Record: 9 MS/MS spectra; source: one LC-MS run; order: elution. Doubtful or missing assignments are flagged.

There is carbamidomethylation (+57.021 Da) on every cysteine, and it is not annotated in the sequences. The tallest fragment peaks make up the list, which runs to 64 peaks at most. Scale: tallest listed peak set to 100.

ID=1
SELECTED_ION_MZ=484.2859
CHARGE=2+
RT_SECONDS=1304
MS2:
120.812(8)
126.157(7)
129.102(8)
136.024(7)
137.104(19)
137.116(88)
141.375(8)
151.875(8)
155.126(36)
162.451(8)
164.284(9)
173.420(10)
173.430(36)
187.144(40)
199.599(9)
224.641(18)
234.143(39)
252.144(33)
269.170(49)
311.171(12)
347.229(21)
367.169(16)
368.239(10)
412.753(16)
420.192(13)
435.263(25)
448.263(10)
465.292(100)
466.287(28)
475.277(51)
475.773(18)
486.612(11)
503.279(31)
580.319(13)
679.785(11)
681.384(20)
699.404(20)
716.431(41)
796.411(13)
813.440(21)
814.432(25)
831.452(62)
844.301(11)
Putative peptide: K(+8)DK(+8)DPVNK(+8)
Confidence: 0.99
Molecular formula: C22[13C]18H70N6[15N]6O14
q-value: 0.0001
Order not fixed by the main ion series: none
Ion assignments: 137.116 (y1-18), 155.126 (y1), 252.144 (b2), 269.170 (y2), 311.171 (PVN internal), 367.169 (DK(+8)D internal), 368.239 (y3), 448.263 (y4-17), 465.292 (y4), 475.277 (precursor-18^2), 475.773 (precursor-17^2), 503.279 (b4), 580.319 (y5), 681.384 (b6-18), 699.404 (b6), 716.431 (y6), 796.411 (b7-17), 813.440 (b7), 814.432 (y7-17), 831.452 (y7)

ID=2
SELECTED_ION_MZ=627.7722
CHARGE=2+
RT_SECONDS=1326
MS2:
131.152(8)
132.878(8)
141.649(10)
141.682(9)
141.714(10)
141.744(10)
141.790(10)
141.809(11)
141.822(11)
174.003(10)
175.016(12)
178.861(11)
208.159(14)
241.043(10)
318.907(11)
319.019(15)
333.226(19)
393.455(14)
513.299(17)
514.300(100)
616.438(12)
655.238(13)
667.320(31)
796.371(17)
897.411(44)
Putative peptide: DGGQTESNEEGK(+4)
Confidence: 0.90
Molecular formula: C47H71[2H]4N15O25
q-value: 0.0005
Order not fixed by the main ion series: D1-Q4, S7-E10, G11-K12
Ion assignments: 208.159 (y2), 667.320 (y6), 796.371 (y7), 897.411 (y8)

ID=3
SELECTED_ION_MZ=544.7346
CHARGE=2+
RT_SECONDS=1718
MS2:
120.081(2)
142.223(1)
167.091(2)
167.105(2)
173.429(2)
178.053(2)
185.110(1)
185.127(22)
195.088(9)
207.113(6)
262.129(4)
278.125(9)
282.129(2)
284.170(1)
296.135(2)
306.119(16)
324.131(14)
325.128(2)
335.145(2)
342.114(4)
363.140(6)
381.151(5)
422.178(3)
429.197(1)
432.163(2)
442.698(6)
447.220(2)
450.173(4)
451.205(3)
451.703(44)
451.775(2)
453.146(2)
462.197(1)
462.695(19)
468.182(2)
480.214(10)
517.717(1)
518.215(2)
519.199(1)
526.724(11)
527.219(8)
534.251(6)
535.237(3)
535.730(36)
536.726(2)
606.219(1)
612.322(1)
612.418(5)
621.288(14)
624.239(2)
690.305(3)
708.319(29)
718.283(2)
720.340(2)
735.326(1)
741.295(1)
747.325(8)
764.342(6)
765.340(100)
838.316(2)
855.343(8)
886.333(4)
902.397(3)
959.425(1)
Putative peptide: EGHGSSSFDR(+10)
Confidence: 0.99
Molecular formula: C37[13C]6H63N11[15N]4O18
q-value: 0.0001
Order not fixed by the main ion series: F8-D9
Ion assignments: 120.081 (immonium F), 167.091 (GH-28 internal), 185.127 (y1), 195.088 (GH internal), 296.135 (a3), 306.119 (b3-18), 324.131 (b3), 363.140 (b4-18), 381.151 (b4), 442.698 (y8-18^2), 447.220 (y3), 450.173 (b5-18), 451.703 (y8^2), 468.182 (b5), 480.214 (y9^2), 534.251 (y4), 535.730 (precursor-18^2), 621.288 (y5), 624.239 (b7-18), 690.305 (y6-18), 708.319 (y6), 747.325 (y7-18), 765.340 (y7), 886.333 (b9-18), 902.397 (y8), 959.425 (y9)

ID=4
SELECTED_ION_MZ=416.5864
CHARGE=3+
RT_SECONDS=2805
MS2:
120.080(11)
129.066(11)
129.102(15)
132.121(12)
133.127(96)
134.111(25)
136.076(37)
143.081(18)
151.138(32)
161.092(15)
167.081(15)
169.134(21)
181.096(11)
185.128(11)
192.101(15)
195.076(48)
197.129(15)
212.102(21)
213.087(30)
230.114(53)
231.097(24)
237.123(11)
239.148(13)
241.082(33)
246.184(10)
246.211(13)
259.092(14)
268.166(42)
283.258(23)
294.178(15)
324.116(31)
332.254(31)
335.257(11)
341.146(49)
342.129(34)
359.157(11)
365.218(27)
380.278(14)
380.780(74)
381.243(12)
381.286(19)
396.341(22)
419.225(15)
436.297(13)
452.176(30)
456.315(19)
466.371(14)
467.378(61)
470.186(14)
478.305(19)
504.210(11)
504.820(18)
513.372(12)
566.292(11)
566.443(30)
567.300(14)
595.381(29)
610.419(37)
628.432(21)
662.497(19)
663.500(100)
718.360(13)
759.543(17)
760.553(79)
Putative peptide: EETQPPVALK(+4)K(+4)
Confidence: 0.99
Molecular formula: C55H86[2H]8N14O18
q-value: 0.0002
Order not fixed by the main ion series: T3-Q4
Ion assignments: 133.127 (y1-18), 134.111 (y1-17), 151.138 (y1), 231.097 (a2), 241.082 (b2-18), 259.092 (b2), 268.166 (PVA internal), 283.258 (y2), 294.178 (PPV internal), 332.254 (y6^2), 341.146 (ETQ-18 internal), 342.129 (b3-18), 359.157 (ETQ internal), 365.218 (PPVA internal), 380.780 (y7^2), 396.341 (y3), 436.297 (y8-17^2), 467.378 (y4), 470.186 (b4-18), 478.305 (PPVAL internal), 513.372 (PVALK(+4) internal), 566.443 (y5), 610.419 (PPVALK(+4) internal), 663.500 (y6), 760.553 (y7)

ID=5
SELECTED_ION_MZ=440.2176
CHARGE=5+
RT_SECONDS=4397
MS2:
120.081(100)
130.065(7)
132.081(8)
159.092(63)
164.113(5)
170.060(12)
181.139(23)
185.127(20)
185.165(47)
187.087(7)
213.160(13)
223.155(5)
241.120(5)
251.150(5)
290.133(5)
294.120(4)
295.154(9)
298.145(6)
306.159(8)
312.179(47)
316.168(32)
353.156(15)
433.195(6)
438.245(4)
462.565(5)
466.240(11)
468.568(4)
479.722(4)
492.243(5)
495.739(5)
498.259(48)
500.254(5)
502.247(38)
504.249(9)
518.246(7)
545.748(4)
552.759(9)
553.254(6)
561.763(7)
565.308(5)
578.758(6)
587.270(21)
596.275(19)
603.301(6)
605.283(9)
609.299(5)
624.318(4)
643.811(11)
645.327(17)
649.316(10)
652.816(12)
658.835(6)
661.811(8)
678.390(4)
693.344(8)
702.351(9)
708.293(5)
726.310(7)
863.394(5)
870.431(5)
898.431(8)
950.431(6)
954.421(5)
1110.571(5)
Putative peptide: VLTNHIHTGHHSSMFWMR(+6)
Confidence: 0.99
Molecular formula: C91[13C]6H143N31O24S2
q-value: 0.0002
Order not fixed by the main ion series: V1-L2, T3-H5, H7-H10, S13-M14
Ion assignments: 120.081 (immonium F), 159.092 (immonium W), 164.113 (y1-17), 181.139 (y1), 185.165 (a2), 213.160 (b2), 223.155 (HI-28 internal), 241.120 (y3-17^2), 251.150 (HI internal), 295.154 (y2-17), 312.179 (y2), 353.156 (TNH internal), 433.195 (HTGH internal), 466.240 (LTNH internal), 498.259 (y3), 518.246 (b14^3), 565.308 (b5), 624.318 (b11^2), 645.327 (y4), 658.835 (b12-18^2), 678.390 (b6), 702.351 (b13-18^2), 863.394 (y6), 950.431 (y7), 1110.571 (b10)

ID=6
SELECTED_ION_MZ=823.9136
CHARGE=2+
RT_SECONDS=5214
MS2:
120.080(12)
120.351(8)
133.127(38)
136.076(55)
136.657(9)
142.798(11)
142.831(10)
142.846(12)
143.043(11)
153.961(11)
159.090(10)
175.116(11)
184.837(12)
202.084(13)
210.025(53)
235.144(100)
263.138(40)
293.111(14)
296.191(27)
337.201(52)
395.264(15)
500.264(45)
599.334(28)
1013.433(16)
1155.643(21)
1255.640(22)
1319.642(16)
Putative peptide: VYETDNNIVVYK(+4)GE
Confidence: 0.90
Molecular formula: C73H107[2H]4N17O26
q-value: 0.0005
Order not fixed by the main ion series: V1-Y2, T4-V9, K12-E14
Ion assignments: 136.076 (immonium Y), 235.144 (a2), 263.138 (b2), 293.111 (YE internal), 296.191 (YK(+4) internal), 337.201 (y3), 500.264 (y4), 599.334 (y5), 1255.640 (y11)

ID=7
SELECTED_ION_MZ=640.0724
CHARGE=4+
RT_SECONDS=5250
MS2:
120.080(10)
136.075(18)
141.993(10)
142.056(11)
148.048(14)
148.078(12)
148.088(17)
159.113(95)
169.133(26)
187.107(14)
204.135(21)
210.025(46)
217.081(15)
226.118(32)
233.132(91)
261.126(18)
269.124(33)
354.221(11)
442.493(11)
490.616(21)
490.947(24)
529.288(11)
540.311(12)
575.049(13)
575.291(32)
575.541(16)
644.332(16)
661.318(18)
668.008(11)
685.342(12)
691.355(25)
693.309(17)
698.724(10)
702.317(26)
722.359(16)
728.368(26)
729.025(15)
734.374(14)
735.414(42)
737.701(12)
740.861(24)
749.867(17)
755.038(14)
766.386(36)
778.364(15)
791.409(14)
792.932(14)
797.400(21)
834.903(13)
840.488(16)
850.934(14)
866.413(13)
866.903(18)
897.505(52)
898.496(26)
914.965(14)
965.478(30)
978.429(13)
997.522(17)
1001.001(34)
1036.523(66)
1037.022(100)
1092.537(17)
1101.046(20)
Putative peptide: M(ox)LPQAATEDDIR(+10)GQLQSHGVQAR(+10)
Confidence: 0.80
Ion assignments: 233.132 (a2), 261.126 (b2), 490.616 (y13^3), 490.947 (y13^3 M+1), 540.311 (y5), 691.355 (y19^3), 735.414 (y13^2), 766.386 (y21^3), 792.932 (y14^2), 914.965 (y16^2), 965.478 (y17^2), 1001.001 (y18^2), 1036.523 (y19^2), 1037.022 (y19^2 M+1)

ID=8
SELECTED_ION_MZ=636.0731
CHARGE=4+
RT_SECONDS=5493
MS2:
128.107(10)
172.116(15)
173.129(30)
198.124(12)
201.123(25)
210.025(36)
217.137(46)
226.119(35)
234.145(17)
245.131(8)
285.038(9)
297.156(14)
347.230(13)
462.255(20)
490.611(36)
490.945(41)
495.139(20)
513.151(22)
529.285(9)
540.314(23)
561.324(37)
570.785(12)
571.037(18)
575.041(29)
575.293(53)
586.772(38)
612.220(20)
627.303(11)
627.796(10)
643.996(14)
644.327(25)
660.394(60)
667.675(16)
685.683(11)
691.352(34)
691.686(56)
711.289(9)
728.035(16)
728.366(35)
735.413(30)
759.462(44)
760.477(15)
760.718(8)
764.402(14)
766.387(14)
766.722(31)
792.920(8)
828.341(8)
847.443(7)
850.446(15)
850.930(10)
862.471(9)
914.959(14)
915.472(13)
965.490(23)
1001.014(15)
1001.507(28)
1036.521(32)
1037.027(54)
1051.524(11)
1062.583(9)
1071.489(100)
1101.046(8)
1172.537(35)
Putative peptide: MLPQAATEDDIR(+10)GQLQSHGVQAR(+10)
Confidence: 0.90
Molecular formula: C92[13C]12H173N27[15N]8O36S
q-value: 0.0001
Order not fixed by the main ion series: M1-L2, P3-Q4, I11-Q16, S17-H18, G19-R23
Ion assignments: 217.137 (a2), 245.131 (b2), 297.156 (PQA internal), 490.611 (y13^3), 490.945 (y13^3 M+1), 540.314 (y5), 575.041 (y21^4), 575.293 (y21^4 M+1), 643.996 (y17^3), 644.327 (y17^3 M+1), 667.675 (y18^3), 691.352 (y19^3), 691.686 (y19^3 M+1), 735.413 (y13^2), 764.402 (y7), 766.387 (y21^3), 766.722 (y21^3 M+1), 792.920 (y14^2), 850.446 (y15^2), 914.959 (y16^2), 965.490 (y17^2), 1001.014 (y18^2), 1001.507 (b18^2), 1036.521 (y19^2), 1037.027 (y19^2 M+1)

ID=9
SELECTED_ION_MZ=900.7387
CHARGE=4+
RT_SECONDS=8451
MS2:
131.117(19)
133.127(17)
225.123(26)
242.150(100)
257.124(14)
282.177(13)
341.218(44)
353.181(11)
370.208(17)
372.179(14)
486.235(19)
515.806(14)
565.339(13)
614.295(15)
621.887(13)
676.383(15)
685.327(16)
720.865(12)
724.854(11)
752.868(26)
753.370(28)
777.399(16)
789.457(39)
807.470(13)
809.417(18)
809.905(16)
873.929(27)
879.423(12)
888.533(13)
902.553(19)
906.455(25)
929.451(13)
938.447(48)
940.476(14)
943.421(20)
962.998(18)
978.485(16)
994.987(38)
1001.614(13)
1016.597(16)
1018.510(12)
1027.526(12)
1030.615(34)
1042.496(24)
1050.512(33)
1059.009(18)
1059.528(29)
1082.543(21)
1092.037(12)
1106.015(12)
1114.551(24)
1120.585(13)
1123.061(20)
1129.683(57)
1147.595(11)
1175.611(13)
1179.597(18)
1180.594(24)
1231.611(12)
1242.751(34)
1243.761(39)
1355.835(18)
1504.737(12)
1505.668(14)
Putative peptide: IQVLTDK(+4)IDVLLQQIEELGSEGK(+4)VEEAQGM(ox)MK(+4)
Confidence: 0.85
Other contenders: IQVLTDK(+4)IDVLLQQIEELGSEGK(+4)VEEAQGMM(ox)K(+4) (confidence 0.15)
Molecular formula: C154H251[2H]12N39O54S2
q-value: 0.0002
Order not fixed by the main ion series: I1-Q2, L4-D9, G19-E21, G22-K23, G29-M30, M31-K32
Ion assignments for the first candidate: 133.127 (y1-18), 225.123 (b2-17), 242.150 (b2), 257.124 (QQ internal), 282.177 (y2), 341.218 (b3), 370.208 (LQQ internal), 372.179 (IEE internal), 486.235 (y4), 515.806 (b9^2), 565.339 (b10^2), 614.295 (y5), 621.887 (b11^2), 685.327 (y6), 720.865 (y14-64^2), 752.868 (y14^2), 753.370 (y14^2 M+1), 809.417 (y15^2), 873.929 (y16^2), 879.423 (y8-64), 906.455 (y17-64^2), 929.451 (y17-18^2), 938.447 (y17^2), 943.421 (y8), 962.998 (y18-64^2), 978.485 (y9-64), 994.987 (y18^2), 1030.615 (b9), 1042.496 (y9), 1050.512 (y19-17^2), 1059.009 (y19^2), 1114.551 (y20-17^2), 1123.061 (y20^2), 1129.683 (b10), 1147.595 (y21-64^2), 1179.597 (y21^2), 1231.611 (y11), 1242.751 (b11), 1243.761 (b11 M+1), 1355.835 (b12), 1504.737 (y14)

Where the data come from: The material is from Homo sapiens. Conditions of this sample: strain: HEK293T; material: cells; extract: FLAG pull-down of PP7-tagged RNA. The protease used was trypsin. Run on Orbitrap Fusion, fragmented with HCD.